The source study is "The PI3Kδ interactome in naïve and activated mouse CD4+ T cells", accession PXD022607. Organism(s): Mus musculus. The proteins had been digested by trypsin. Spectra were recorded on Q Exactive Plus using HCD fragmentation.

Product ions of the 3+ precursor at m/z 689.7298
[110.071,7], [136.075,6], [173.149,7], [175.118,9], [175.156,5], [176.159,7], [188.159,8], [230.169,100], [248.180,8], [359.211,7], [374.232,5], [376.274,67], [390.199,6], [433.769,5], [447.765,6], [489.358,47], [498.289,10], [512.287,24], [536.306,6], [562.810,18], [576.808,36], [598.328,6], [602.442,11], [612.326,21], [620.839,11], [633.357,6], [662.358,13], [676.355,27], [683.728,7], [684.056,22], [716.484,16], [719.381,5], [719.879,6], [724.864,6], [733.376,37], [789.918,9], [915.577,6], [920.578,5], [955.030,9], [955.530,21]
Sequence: (+229.16)-C(+57.02)K(+229.16)FEEAQNILK(+229.16)
Certainty: 99%
Mods: a TMT 6/10/11-plex tag on the N-terminus, carbamidomethylation on C1, a TMT 6/10/11-plex tag on K2 and a TMT 6/10/11-plex tag on K11; Elemental formula: C84[13C]12H158N19[15N]3O25S; Monoisotopic mass: 2066.1803 Da; Precursor mass error: -6.1 ppm; Share of listed intensity explained: 71%; Bond coverage: 10 of 10; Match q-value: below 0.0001; Source protein: E3 SUMO-protein ligase RanBP2 (Ranbp2, Q9ERU9); Protein's organism: Mus musculus; Precursor neutral mass: 2066.168 Da; Order not shown by the fragments: none
Assigned peaks: 230.169 [cleaved tag] | 374.232 [b2++] | 376.274 [y1+] | 390.199 [b1+] | 447.765 [b3++] | 489.358 [y2+] | 512.287 [b4++] | 576.808 [b5++] | 602.442 [y3+] | 612.326 [b6++] | 676.355 [b7++] | 683.728 [parent-H2O+++] | 684.056 [parent-NH3+++] | 716.484 [y4+] | 724.864 [b8-NH3++] | 733.376 [b8++] | 789.918 [b9++] | 915.577 [y6+]